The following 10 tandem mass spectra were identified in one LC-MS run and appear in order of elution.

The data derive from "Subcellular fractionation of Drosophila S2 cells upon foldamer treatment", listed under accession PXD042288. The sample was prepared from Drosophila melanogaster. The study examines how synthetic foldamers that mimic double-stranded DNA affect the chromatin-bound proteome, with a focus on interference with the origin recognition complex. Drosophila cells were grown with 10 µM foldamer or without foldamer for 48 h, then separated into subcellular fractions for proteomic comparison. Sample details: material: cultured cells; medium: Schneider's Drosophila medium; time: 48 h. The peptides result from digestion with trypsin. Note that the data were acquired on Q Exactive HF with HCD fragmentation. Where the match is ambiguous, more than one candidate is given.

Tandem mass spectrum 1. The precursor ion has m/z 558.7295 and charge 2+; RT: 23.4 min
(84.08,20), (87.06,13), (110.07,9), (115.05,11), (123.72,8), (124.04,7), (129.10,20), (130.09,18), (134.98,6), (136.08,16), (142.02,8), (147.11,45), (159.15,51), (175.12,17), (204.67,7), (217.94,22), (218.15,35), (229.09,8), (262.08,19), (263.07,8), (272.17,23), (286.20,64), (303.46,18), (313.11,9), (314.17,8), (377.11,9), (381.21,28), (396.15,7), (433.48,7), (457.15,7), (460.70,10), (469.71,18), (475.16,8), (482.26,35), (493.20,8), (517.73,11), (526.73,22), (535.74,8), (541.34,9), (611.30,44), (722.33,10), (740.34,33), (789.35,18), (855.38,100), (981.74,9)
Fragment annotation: {"147.11": "y1", "218.15": "y2", "381.21": "y3", "482.26": "y4", "611.30": "y5", "855.38": "y7", "115.05": "b2", "262.08": "b3", "377.11": "b4", "129.10": "y1-H2O", "130.09": "y1-NH3", "722.33": "y6-H2O", "493.20": "y8-NH3++", "313.11": "b4-CH4SO", "87.06": "a2", "526.73": "parent-CH4SO++", "263.07": "internal-M[Oxidation]D", "475.16": "internal-DEET", "84.08": "Imm-K-NH3", "136.08": "Imm-Y"}
First choice: GGM[Oxidation]DEETYAK
Assignment confidence: confident, 99%

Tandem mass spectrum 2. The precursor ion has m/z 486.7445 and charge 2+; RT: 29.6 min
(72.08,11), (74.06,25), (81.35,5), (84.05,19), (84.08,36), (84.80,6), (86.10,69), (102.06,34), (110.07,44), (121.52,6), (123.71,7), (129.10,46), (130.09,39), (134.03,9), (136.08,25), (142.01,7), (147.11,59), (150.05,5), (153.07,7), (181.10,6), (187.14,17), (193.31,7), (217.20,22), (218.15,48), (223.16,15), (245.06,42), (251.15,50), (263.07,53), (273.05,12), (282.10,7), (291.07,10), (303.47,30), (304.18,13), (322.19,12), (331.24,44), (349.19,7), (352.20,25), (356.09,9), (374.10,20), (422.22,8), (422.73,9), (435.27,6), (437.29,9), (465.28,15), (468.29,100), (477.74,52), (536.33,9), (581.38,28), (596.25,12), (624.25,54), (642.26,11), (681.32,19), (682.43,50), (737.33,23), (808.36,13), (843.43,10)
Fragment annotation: {"147.11": "y1", "218.15": "y2", "331.24": "y3", "468.29": "y4", "581.38": "y5", "682.43": "y6", "843.43": "y7", "422.22": "y7++", "291.07": "b2", "642.26": "b5", "129.10": "y1-H2O", "130.09": "y1-NH3", "273.05": "b2-H2O", "374.10": "b3-H2O", "624.25": "b5-H2O", "737.33": "b6-H2O", "808.36": "b7-H2O", "102.06": "a1", "263.07": "a2", "477.74": "parent-H2O++", "223.16": "internal-IH-CO", "251.15": "internal-IH", "322.19": "internal-HLA", "352.20": "internal-TIH", "435.27": "internal-IHLA", "465.28": "internal-TIHL", "74.06": "Imm-T", "84.05": "Imm-E-H2O", "84.08": "Imm-K-NH3", "86.10": "Imm-L/I", "110.07": "Imm-H"}
First choice: EC[+58.0055]TIHLAK
Assignment confidence: probable, 90%

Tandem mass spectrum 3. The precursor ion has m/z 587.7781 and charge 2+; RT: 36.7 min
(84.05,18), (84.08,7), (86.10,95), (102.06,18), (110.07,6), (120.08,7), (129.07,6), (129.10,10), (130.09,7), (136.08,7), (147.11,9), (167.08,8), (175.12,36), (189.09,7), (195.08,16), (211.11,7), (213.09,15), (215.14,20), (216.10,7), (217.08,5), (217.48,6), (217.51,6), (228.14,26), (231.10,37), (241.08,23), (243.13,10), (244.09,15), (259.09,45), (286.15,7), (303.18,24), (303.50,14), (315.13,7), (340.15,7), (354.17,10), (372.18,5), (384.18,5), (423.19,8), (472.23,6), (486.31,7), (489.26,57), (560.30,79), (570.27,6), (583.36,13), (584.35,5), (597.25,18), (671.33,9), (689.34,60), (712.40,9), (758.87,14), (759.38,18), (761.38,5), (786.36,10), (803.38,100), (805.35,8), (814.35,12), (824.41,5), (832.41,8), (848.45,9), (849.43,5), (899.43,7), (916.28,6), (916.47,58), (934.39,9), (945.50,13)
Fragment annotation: {"175.12": "y1", "303.18": "y2", "489.26": "y3", "560.30": "y4", "689.34": "y5", "803.38": "y6", "916.47": "y7", "259.09": "b2", "372.18": "b3", "286.15": "y2-NH3", "472.23": "y3-NH3", "671.33": "y5-H2O", "786.36": "y6-NH3", "899.43": "y7-NH3", "241.08": "b2-H2O", "354.17": "b3-H2O", "597.25": "b5-H2O", "102.06": "a1", "231.10": "a2", "215.14": "internal-EL-CO", "216.10": "internal-NE-CO", "228.14": "internal-LN", "243.13": "internal-EL", "244.09": "internal-NE", "315.13": "internal-NEA", "84.05": "Imm-E-H2O", "86.10": "Imm-L/I"}
First choice: EELNEAWQR
Assignment confidence: confident, 99%

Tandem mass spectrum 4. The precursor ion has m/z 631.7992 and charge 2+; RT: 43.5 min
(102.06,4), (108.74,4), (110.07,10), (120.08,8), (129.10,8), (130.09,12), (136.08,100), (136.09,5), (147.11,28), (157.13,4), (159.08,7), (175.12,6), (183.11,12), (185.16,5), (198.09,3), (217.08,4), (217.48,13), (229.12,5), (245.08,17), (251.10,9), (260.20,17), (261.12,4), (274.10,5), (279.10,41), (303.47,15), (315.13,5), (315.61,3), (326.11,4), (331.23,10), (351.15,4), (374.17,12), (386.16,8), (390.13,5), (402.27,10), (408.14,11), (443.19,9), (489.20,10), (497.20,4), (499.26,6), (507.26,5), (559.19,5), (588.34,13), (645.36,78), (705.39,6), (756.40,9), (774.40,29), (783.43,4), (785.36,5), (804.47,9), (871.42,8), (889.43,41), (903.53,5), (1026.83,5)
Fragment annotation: {"147.11": "y1", "260.20": "y2", "331.23": "y3", "402.27": "y4", "588.34": "y6", "645.36": "y7", "774.40": "y8", "889.43": "y9", "374.17": "b3", "489.20": "b4", "129.10": "y1-H2O", "130.09": "y1-NH3", "871.42": "y9-H2O", "183.11": "a2", "217.08": "internal-DE-CO", "245.08": "internal-DE", "251.10": "internal-YD-CO", "279.10": "internal-YD", "315.13": "internal-GGEA", "390.13": "internal-YDE-H2O", "408.14": "internal-YDE", "102.06": "Imm-E", "136.08": "Imm-Y"}
First choice: [Gln->pyro-Glu]-QVYDEGGEAAIK
Assignment confidence: confident, 99%

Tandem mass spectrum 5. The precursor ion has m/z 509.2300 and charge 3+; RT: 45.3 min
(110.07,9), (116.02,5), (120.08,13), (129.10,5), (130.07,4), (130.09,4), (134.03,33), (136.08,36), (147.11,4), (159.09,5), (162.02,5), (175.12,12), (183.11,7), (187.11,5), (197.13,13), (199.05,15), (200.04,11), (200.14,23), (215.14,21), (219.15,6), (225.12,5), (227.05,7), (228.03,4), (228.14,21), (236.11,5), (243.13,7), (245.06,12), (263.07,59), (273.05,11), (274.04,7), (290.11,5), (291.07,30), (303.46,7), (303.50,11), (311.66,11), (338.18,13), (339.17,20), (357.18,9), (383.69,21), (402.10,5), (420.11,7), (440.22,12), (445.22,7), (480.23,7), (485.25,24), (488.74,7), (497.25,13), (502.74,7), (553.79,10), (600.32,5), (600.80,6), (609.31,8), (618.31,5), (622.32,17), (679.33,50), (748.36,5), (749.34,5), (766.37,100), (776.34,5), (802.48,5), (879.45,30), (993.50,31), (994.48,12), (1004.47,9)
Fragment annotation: {"175.12": "y1", "338.18": "y2", "485.25": "y3", "622.32": "y4", "311.66": "y4++", "679.33": "y5", "766.37": "y6", "383.69": "y6++", "879.45": "y7", "440.22": "y7++", "993.50": "y8", "497.25": "y8++", "553.79": "y9++", "618.31": "y10++", "291.07": "b2", "420.11": "b3", "748.36": "y6-H2O", "749.34": "y6-NH3", "488.74": "y8-NH3++", "609.31": "y10-H2O++", "273.05": "b2-H2O", "402.10": "b3-H2O", "134.03": "a1", "263.07": "a2", "200.14": "internal-LN-CO", "215.14": "internal-EL-CO", "225.12": "internal-EL-H2O", "228.14": "internal-LN", "243.13": "internal-EL", "339.17": "internal-ELN-H2O", "357.18": "internal-ELN", "110.07": "Imm-H", "120.08": "Imm-F", "136.08": "Imm-Y"}
First choice: C[+58.0055]EELNLSGHFYR
Assignment confidence: probable, 90%

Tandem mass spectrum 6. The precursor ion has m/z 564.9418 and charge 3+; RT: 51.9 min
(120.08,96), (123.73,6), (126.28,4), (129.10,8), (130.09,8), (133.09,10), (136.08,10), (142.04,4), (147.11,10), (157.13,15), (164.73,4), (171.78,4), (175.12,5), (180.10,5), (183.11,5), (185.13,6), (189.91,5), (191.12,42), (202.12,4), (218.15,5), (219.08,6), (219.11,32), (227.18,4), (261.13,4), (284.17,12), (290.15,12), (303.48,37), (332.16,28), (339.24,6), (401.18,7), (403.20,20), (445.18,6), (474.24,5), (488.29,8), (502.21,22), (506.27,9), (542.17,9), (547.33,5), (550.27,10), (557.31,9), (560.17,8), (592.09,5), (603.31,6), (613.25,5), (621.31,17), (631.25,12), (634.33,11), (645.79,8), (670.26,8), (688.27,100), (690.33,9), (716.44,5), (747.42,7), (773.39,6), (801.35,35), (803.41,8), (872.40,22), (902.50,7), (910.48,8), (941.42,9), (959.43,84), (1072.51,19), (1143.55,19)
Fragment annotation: {"147.11": "y1", "284.17": "y2", "445.18": "y3", "502.21": "y4", "631.25": "y5", "688.27": "y6", "801.35": "y7", "401.18": "y7++", "872.40": "y8", "959.43": "y9", "1072.51": "y10", "1143.55": "y11", "645.79": "y12++", "219.11": "b2", "290.15": "b3", "550.27": "b5", "621.31": "b6", "129.10": "y1-H2O", "130.09": "y1-NH3", "670.26": "y6-H2O", "941.42": "y9-H2O", "557.31": "b6-CH4SO", "803.41": "b8-H2O", "191.12": "a2", "157.13": "internal-AL-CO", "185.13": "internal-AL", "219.08": "internal-M[+15.9949]A", "261.13": "internal-LM[+15.9949]", "332.16": "internal-ALM[+15.9949]", "403.20": "internal-AALM[+15.9949]", "120.08": "Imm-F"}
First choice: FAALM[+15.9949]AISAIGEGC[+58.0055]HK
Assignment confidence: probable, 90%

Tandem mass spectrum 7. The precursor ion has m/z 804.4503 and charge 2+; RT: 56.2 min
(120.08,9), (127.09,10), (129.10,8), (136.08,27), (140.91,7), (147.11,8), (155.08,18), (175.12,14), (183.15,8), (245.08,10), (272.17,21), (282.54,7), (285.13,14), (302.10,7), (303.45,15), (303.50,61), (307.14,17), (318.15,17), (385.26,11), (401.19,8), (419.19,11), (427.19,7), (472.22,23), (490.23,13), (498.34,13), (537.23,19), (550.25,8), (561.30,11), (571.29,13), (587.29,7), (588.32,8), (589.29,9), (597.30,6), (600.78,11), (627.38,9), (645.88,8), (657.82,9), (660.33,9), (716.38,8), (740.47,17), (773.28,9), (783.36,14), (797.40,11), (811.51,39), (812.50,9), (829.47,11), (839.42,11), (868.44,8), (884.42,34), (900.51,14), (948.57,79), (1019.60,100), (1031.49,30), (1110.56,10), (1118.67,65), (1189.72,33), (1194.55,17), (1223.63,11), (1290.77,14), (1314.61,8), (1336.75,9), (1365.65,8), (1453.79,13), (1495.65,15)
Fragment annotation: {"175.12": "y1", "272.17": "y2", "385.26": "y3", "498.34": "y4", "627.38": "y5", "740.47": "y6", "811.51": "y7", "948.57": "y8", "1019.60": "y9", "1118.67": "y10", "1189.72": "y11", "1290.77": "y12", "645.88": "y12++", "1453.79": "y13", "155.08": "b2", "318.15": "b3", "419.19": "b4", "490.23": "b5", "589.29": "b6", "660.33": "b7", "797.40": "b8", "868.44": "b9", "1110.56": "b11", "1223.63": "b12", "1336.75": "b13", "401.19": "b4-H2O", "472.22": "b5-H2O", "571.29": "b6-H2O", "127.09": "a2", "136.08": "Imm-Y"}
First choice: GPYTAVAHALEIIPR
Assignment confidence: confident, 99%

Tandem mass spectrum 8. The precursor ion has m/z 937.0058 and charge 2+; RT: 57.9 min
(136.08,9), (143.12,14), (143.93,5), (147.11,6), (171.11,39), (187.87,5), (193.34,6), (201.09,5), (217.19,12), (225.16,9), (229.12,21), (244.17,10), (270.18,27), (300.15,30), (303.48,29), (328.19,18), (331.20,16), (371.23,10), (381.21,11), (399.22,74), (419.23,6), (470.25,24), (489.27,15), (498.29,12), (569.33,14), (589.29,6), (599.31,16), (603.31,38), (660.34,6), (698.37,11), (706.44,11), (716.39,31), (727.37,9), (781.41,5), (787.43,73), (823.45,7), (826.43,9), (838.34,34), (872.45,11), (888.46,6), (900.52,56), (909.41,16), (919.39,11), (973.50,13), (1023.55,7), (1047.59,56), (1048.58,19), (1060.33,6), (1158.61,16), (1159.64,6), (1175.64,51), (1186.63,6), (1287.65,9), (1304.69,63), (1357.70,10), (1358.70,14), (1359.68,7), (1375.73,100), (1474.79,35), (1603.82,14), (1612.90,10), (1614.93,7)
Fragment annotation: {"147.11": "y1", "244.17": "y2", "331.20": "y3", "489.27": "y5", "603.31": "y6", "716.39": "y7", "787.43": "y8", "900.52": "y9", "1047.59": "y10", "1175.64": "y11", "1304.69": "y12", "1375.73": "y13", "1474.79": "y14", "1603.82": "y15", "171.11": "b2", "270.18": "b3", "399.22": "b4", "498.29": "b5", "569.33": "b6", "698.37": "b7", "826.43": "b8", "973.50": "b9", "1158.61": "y11-NH3", "1287.65": "y12-NH3", "1357.70": "y13-H2O", "1358.70": "y13-NH3", "381.21": "b4-H2O", "143.12": "a2", "201.09": "internal-AE", "229.12": "internal-VE", "300.15": "internal-AVE", "328.19": "internal-VEV"}
First choice: VAVEVAEQFIALNGTSPK
Assignment confidence: confident, 99%

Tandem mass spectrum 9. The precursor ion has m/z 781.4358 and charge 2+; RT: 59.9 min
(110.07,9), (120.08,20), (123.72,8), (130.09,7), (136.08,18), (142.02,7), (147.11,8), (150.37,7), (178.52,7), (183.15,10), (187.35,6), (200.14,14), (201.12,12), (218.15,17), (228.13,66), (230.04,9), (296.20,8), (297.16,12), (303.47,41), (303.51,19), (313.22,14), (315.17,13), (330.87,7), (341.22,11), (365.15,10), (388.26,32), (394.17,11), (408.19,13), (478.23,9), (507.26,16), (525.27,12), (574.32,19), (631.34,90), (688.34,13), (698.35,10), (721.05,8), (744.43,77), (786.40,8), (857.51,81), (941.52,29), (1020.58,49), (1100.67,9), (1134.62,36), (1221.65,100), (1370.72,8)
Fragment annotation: {"147.11": "y1", "218.15": "y2", "388.26": "y4", "574.32": "y6", "631.34": "y7", "744.43": "y8", "857.51": "y9", "1020.58": "y10", "1134.62": "y11", "1221.65": "y12", "228.13": "b3", "341.22": "b4", "130.09": "y1-NH3", "201.12": "y2-NH3", "313.22": "y3-H2O", "525.27": "b6-NH3", "688.34": "b7-NH3", "200.14": "a3", "297.16": "internal-LSN-H2O", "315.17": "internal-LSN", "365.15": "internal-SNY", "478.23": "internal-LSNY", "136.08": "Imm-Y"}
First choice: GGLLSNYLLGGEGLAK
Assignment confidence: confident, 99%

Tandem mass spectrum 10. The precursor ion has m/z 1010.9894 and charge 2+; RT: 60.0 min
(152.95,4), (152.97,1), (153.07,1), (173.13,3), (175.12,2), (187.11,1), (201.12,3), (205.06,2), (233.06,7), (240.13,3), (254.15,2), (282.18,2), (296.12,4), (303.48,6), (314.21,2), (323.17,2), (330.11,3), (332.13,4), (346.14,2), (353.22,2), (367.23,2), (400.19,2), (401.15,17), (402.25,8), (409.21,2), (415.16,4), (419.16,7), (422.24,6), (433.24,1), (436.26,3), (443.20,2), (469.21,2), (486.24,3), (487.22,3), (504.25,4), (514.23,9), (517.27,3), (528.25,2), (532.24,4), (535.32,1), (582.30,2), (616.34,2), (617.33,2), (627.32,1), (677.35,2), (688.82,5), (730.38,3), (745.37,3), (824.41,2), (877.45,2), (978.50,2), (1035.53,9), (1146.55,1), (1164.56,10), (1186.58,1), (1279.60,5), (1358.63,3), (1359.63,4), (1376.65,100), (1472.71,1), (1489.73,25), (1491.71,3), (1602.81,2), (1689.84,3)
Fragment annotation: {"175.12": "y1", "402.25": "y3", "517.27": "y4", "616.34": "y5", "730.38": "y6", "877.45": "y7", "978.50": "y8", "1035.53": "y9", "1164.56": "y10", "1279.60": "y11", "1376.65": "y12", "688.82": "y12++", "1489.73": "y13", "745.37": "y13++", "1602.81": "y14", "1689.84": "y15", "233.06": "b2", "332.13": "b3", "419.16": "b4", "532.24": "b5", "1146.55": "y10-H2O", "1358.63": "y12-H2O", "1359.63": "y12-NH3", "1472.71": "y13-NH3", "401.15": "b4-H2O", "514.23": "b5-H2O", "627.32": "b6-H2O", "205.06": "a2", "504.25": "a5", "173.13": "internal-SI-CO", "187.11": "internal-VS", "201.12": "internal-SI", "314.21": "internal-SIL"}
First choice: AC[+58.0055]VSILPDEGTFNVDNIR
Assignment confidence: probable, 90%